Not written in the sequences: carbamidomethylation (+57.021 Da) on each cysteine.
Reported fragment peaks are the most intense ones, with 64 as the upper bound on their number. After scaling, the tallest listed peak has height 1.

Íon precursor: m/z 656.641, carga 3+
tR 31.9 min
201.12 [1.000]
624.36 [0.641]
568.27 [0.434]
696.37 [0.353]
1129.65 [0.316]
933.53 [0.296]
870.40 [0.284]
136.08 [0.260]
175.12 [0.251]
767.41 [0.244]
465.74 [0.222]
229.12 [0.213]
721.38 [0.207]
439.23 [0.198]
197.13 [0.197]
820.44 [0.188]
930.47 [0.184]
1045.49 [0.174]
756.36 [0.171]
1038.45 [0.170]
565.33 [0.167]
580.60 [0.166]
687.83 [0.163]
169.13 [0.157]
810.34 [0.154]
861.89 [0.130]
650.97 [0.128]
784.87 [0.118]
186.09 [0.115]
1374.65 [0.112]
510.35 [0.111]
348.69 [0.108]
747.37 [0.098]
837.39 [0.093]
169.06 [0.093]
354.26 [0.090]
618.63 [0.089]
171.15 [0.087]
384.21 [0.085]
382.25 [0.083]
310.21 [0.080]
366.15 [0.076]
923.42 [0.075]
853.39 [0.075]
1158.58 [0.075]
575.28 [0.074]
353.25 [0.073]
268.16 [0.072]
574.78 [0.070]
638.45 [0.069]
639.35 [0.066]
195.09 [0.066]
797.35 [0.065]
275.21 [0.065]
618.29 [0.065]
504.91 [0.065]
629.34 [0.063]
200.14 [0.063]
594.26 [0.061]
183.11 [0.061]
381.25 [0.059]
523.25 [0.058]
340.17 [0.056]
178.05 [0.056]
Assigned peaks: 175.12 -> y1 | 439.23 -> y3 | 568.27 -> y4 | 696.37 -> y5 | 348.69 -> y5 2+ | 767.41 -> y6 | 384.21 -> y6 2+ | 930.47 -> y7 | 465.74 -> y7 2+ | 1045.49 -> y8 | 1158.58 -> y9 | 1374.65 -> y11 | 687.83 -> y11 2+ | 756.36 -> y12 2+ | 784.87 -> y13 2+ | 870.40 -> y15 2+ | 580.60 -> y15 3+ | 229.12 -> b2 | 594.26 -> b6 | 810.34 -> b8 | 923.42 -> b9 | 1038.45 -> b10 | 340.17 -> y5-NH3 2+ | 861.89 -> y15-NH3 2+ | 201.12 -> a2 | 650.97 -> prec-NH3 3+ | 195.09 -> internal-GH | 200.14 -> internal-AK | 366.15 -> internal-GNGH | 136.08 -> immonium Y
Plausible peptides:
  DLGNGHSEIDYAKEYTR (very strong)
PTMs: none
Molecular formula: C84H126N24O31
Intensity explained: 58%
Backbone bonds with an ion: 12 of 16
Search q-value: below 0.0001
Source protein: Dioxygenase hydroxylase component alpha subunit (FRAAL3402, Q0RKB2)
Residues: 248-264
Measured neutral mass: 1966.901 Da
Order not shown by the fragments: D1-L2, G3-N4, S7-E8, Y15-T16

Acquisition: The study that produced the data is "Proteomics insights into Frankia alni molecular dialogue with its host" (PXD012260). Species sampled: Frankia alni ACN14a. Digestion: trypsin. Instrument used: Q Exactive.